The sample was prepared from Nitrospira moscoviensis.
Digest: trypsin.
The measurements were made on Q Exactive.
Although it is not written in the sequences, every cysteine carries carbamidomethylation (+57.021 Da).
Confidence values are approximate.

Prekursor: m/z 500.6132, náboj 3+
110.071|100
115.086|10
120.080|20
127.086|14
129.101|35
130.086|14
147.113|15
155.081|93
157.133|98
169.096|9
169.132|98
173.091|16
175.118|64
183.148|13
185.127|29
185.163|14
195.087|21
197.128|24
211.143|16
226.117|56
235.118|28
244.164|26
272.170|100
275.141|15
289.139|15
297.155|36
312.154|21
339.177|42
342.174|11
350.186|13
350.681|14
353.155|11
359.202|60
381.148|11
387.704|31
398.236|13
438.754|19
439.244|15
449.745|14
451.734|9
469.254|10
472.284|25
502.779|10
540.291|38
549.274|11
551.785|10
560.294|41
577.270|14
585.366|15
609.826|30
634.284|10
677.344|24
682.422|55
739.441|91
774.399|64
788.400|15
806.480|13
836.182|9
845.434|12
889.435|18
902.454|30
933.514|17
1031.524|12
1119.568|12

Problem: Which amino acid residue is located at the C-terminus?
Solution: Arginine (R)

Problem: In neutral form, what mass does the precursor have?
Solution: A neutral mass of 1498.818 Da follows from (m/z − 1.00728) × 3.

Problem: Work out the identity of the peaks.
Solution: 175.118 -> y(1); 359.202 -> y(3); 472.284 -> y(4); 585.366 -> y(5); 682.422 -> y(6); 739.441 -> y(7); 438.754 -> y(8)++; 933.514 -> y(9); 502.779 -> y(10)++; 1119.568 -> y(11); 560.294 -> y(11)++; 609.826 -> y(12)++; 185.127 -> b(2); 342.174 -> y(3)-NH3; 551.785 -> y(11)-NH3++; 157.133 -> a(2); 312.154 -> internal PVD; 381.148 -> internal DAGH; 577.270 -> internal PVDAGH; 110.071 -> immonium H

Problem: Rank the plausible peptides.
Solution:
1) AIPVDAGHGPILPSR, 99%

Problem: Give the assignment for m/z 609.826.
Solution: m/z 609.826 is due to y(12)++, that is, the last 12 residues (VDAGHGPILPSR), charge 2+.

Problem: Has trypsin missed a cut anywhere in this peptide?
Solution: There are none.